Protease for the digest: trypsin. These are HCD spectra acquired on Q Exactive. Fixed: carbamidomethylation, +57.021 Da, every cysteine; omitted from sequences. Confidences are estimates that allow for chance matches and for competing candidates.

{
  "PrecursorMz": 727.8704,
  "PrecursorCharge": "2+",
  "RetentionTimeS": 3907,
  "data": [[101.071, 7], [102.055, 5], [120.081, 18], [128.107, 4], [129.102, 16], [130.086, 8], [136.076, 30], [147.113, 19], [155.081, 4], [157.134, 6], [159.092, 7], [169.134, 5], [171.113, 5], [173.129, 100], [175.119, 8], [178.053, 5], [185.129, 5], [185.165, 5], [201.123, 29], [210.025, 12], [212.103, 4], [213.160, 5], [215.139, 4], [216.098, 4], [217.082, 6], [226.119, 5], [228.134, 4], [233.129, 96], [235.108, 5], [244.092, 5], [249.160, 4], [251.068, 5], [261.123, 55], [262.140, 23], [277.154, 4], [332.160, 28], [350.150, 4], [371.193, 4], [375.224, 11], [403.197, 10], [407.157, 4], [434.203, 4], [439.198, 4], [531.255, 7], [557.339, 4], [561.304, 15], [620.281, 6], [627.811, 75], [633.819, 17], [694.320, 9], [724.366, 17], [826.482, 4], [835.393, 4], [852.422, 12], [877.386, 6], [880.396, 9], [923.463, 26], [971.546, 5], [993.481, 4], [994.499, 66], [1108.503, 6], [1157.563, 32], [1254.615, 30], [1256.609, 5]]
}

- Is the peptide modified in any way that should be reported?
  The answer is no.

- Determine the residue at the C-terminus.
  Lysine, K.

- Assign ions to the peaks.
  147.113,y1 +K
262.140,y2 +D
375.224,y3 +I
561.304,y4 +W
724.366,y5 +Y
852.422,y6 +Q
923.463,y7 +A
994.499,y8 +A
1157.563,y9 +Y
1254.615,y10 +P
627.811,y10++
201.123,b2 +TV
129.102,y1-H2O
130.086,y1-NH3
835.393,y6-NH3
173.129,a2
233.129,internal PY-CO
235.108,internal YA
261.123,internal PY
332.160,internal PYA
350.150,internal YW
403.197,internal PYAA
434.203,internal YAAQ
531.255,internal PYAAQ
694.320,internal PYAAQY
101.071,Q immonium
136.076,Y immonium
159.092,W immonium

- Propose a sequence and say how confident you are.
  1. TVPYAAQYWIDK - 99%